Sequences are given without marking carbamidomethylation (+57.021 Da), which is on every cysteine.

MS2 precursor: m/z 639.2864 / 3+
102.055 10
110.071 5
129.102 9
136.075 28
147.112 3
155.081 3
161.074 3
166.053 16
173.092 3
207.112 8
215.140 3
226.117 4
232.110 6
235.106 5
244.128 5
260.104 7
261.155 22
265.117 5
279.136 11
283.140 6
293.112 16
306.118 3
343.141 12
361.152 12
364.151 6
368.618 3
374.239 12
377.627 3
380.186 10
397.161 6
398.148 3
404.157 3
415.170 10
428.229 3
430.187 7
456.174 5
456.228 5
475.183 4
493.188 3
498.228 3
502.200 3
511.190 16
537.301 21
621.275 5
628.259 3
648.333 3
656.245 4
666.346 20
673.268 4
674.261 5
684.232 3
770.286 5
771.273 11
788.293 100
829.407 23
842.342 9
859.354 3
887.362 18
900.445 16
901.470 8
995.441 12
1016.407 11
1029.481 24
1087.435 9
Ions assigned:
788.293 → b7
136.075 → imm. Y
1029.481 → y8
829.407 → y6
261.155 → y2
537.301 → y4
666.346 → y5
887.362 → b8
900.445 → y7
293.112 → YE internal
374.239 → y3
1016.407 → b9
771.273 → b7-NH3
415.170 → b3
102.055 → imm. E
129.102 → y1-H2O
1087.435 → b10
207.112 → AY-CO internal
260.104 → b2-H2O
364.151 → EAY internal
397.161 → b3-H2O
456.174 → YEY internal
265.117 → YE-CO internal
235.106 → AY internal
110.071 → imm. H
244.128 → y2-NH3
770.286 → b7-H2O
656.245 → b6-NH3
673.268 → b6
147.112 → y1
493.188 → EAYE internal
502.200 → b4
648.333 → y5-H2O
398.148 → b3-NH3
Proposed peptide: NYHSGNDVEAYEYLNK [near certain, 99%]
PTMs: none; Molecular formula: C84H118N22O30; Error: -0.5 ppm; Matched intensity: 70%; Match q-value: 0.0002; Order not fixed by the main ion series: N1-H3, G5-N6

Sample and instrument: Cleavage enzyme: trypsin. The peptides were measured on Orbitrap Fusion Lumos.